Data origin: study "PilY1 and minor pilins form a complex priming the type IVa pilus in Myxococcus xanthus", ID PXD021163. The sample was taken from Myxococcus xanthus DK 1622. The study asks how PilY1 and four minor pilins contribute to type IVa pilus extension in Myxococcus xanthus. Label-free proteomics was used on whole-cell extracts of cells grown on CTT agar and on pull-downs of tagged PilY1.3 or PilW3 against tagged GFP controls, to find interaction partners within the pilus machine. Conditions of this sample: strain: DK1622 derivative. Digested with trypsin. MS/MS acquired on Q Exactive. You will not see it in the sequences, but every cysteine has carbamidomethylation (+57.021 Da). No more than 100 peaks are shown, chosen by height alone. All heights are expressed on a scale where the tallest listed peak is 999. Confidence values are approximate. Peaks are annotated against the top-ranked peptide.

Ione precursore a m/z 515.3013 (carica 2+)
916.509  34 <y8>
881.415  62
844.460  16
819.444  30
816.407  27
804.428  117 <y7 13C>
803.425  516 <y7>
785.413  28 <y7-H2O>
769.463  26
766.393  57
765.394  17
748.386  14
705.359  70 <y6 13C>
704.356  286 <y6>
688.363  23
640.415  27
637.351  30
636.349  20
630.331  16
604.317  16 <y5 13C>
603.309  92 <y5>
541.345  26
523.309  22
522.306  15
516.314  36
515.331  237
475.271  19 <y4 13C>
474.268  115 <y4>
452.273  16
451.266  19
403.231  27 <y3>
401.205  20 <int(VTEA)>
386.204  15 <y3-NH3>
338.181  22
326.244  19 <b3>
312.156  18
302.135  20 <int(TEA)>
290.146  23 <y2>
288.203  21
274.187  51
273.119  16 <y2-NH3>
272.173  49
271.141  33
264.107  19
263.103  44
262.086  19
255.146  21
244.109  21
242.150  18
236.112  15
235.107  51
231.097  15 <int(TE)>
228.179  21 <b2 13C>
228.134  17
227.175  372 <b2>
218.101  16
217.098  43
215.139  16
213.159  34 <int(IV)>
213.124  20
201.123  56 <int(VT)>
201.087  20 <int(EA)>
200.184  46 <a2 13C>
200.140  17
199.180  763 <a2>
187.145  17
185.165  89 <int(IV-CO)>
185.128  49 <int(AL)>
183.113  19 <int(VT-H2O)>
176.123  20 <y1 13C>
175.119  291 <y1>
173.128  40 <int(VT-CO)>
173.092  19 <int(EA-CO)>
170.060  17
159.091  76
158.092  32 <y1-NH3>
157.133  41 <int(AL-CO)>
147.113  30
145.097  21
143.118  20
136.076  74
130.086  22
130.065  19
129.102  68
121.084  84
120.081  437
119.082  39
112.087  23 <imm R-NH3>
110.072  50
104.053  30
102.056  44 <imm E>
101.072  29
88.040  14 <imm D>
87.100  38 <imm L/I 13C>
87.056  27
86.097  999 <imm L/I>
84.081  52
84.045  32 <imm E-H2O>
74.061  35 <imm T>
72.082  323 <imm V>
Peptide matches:
- LIVTEALDR | near certain
Mods: none
Molecular formula: C45H80N12O15
Error: +1.4 ppm
Cleavages seen: 8 of 8
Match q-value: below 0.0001
Protein match: ATP-dependent 6-phosphofructokinase (pfkA, Q1D577)
Residues: 156-164
Neutral mass: 1028.588 Da